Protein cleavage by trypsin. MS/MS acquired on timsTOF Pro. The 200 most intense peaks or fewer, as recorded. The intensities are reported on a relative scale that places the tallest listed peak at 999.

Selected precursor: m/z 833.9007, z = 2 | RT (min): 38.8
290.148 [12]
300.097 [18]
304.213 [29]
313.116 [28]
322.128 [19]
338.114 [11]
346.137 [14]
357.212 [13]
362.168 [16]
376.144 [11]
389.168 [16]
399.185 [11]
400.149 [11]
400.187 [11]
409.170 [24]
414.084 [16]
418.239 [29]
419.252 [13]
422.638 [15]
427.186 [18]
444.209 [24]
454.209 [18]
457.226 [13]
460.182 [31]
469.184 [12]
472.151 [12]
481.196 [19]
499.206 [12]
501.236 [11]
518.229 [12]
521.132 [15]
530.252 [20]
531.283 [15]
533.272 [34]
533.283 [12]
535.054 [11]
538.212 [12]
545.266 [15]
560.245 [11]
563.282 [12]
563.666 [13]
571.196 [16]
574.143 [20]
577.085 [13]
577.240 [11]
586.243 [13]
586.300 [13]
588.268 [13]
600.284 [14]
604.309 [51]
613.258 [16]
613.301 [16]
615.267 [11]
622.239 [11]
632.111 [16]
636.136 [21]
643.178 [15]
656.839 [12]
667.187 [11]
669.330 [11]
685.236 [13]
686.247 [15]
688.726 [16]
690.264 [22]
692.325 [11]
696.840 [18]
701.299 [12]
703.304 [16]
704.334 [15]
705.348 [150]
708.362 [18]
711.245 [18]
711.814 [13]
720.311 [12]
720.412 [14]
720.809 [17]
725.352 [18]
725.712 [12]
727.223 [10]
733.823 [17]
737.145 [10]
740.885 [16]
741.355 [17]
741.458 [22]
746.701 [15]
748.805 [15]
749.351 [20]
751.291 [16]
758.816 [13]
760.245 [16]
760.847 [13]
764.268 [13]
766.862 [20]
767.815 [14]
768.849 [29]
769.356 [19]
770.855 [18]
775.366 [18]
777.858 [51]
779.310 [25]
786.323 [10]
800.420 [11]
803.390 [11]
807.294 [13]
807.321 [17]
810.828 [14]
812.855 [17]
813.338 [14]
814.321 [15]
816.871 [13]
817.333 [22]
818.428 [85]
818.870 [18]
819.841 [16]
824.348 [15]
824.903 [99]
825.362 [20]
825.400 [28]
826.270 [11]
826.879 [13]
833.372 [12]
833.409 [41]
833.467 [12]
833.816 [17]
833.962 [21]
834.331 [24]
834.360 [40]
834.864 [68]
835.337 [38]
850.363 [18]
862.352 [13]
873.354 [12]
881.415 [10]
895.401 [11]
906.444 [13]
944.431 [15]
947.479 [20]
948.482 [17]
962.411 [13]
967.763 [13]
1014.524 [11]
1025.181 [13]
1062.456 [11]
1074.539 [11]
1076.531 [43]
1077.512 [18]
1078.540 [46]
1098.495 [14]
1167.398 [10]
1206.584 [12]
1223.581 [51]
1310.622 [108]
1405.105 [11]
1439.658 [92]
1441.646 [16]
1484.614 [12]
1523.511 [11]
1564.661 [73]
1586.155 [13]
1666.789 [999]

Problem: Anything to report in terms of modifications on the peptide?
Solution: Modifications to report: none.

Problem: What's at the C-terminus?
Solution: Lysine (K)

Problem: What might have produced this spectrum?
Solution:
1) LNESFEEITADDRK | near certain, 99%

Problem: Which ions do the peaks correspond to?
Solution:
418.239 → y3+
533.272 → y4+
604.309 → y5+
705.348 → y6+
818.428 → y7+
947.479 → y8+
1076.531 → y9+
1223.581 → y10+
1310.622 → y11+
1439.658 → y12+
444.209 → b4+
720.311 → b6+
760.847 → b13++
586.300 → y5-H2O+
800.420 → y7-H2O+
530.252 → y9-NH3++
1206.584 → y10-NH3+
711.814 → y12-NH3++
768.849 → y13-NH3++
427.186 → b4-NH3+
703.304 → b6-NH3+
944.431 → b8-H2O+
692.325 → a6+
824.903 → precursor-H2O++
1666.789 → precursor+
769.356 → y13-NH3++ iso1
825.400 → precursor-H2O++ iso1
948.482 → y8+ iso1